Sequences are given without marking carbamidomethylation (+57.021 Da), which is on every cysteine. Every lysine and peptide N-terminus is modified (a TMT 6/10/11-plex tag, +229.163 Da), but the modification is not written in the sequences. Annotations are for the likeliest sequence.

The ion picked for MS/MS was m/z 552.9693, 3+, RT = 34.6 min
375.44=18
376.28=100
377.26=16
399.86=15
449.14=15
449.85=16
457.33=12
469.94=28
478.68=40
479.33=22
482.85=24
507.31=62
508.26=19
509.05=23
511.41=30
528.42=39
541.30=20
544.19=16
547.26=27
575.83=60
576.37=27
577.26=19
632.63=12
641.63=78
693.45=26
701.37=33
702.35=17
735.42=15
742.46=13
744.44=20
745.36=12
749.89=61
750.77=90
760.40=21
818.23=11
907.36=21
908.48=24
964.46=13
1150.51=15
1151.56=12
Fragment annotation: y1 376.28, y2 507.31, y4 693.45, b3 457.33, b5 744.44, b6 907.36, b7 964.46, b7(2+) 482.85, b8(2+) 511.41, b9 1150.51, b9(2+) 575.83, b10(2+) 641.63, y7-H2O(2+) or b4-NH3 541.30, p-H2O(3+) 547.26, y1 isotope 377.26, y2 isotope 508.26, b5 isotope 745.36, b9 isotope 1151.56
Match: IGGTWYGGEMK (near certain, 99%)
Elemental formula: C70[13C]8H119N15[15N]2O20S
Calculated mass: 1655.8747 Da
Precursor error: +6.8 ppm
Bond coverage: 7 of 10
Protein: Phosphoenolpyruvate carboxykinase (ATP) (pckA, Q8X733)
Location: 202-212
Precursor neutral mass: 1655.886 Da
Termini: one end was not made by the enzyme
Residues the ladder does not order: I1-G3, T4-W5

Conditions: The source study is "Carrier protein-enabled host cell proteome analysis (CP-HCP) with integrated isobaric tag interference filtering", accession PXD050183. Origin (species): Escherichia coli. Digestion: trypsin. For these measurements the instrument was Orbitrap Fusion and fragmentation was done by CID. Low-resolution MS/MS; allow 0.5 m/z on fragment masses.